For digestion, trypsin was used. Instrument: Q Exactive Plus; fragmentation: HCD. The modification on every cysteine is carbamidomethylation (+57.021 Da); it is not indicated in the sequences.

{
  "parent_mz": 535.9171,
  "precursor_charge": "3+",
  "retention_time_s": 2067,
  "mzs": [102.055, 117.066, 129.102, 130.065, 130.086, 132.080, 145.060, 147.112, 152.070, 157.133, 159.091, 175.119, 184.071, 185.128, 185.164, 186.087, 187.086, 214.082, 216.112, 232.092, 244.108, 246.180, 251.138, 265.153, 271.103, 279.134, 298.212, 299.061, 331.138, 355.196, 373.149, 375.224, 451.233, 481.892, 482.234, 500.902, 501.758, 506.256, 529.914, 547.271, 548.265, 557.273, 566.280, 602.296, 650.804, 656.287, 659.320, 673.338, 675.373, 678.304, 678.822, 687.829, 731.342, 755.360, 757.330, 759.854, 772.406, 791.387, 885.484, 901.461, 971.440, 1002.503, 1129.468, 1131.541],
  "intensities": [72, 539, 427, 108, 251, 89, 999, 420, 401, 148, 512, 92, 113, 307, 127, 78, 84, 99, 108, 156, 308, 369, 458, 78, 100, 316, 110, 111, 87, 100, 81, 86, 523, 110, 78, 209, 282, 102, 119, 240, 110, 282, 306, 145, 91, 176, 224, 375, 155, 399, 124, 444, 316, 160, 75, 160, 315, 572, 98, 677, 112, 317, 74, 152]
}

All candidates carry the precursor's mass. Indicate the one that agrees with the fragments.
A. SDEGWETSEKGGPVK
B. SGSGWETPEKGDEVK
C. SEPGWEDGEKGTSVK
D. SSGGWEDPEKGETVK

The answer is SGSGWETPEKGDEVK, option B. Number of matched b and y ions: 3 for A, 17 for B, 3 for C and 10 for D.

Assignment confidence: 99%
Ions assigned: 147.112: y1 | 246.180: y2 | 375.224: y3 | 547.271: y5 | 675.373: y6 | 901.461: y8 | 451.233: y8²⁺ | 1002.503: y9 | 501.758: y9²⁺ | 1131.541: y10 | 566.280: y10²⁺ | 659.320: y11²⁺ | 687.829: y12²⁺ | 731.342: y13²⁺ | 759.854: y14²⁺ | 145.060: b2 | 232.092: b3 | 129.102: y1-H2O | 130.086: y1-NH3 | 557.273: y10-H2O²⁺ | 650.804: y11-NH3²⁺ | 678.822: y12-H2O²⁺ | 214.082: b3-H2O | 271.103: b4-H2O | 117.066: a2 | 529.914: parent-H2O³⁺ | 216.112: internal GW-CO | 244.108: internal GW | 331.138: internal SGW | 355.196: internal PEK | 373.149: internal GWE | 656.287: internal PEKGDE | 102.055: imm. E | 159.091: imm. W
Probably mixed in: ALIVANQANR/2 at m/z 535.31, with 175.119: y1 | 185.128: b2 | 298.212: b3 | 602.296: y5 | 673.338: y6 | 772.406: y7 | 885.484: y8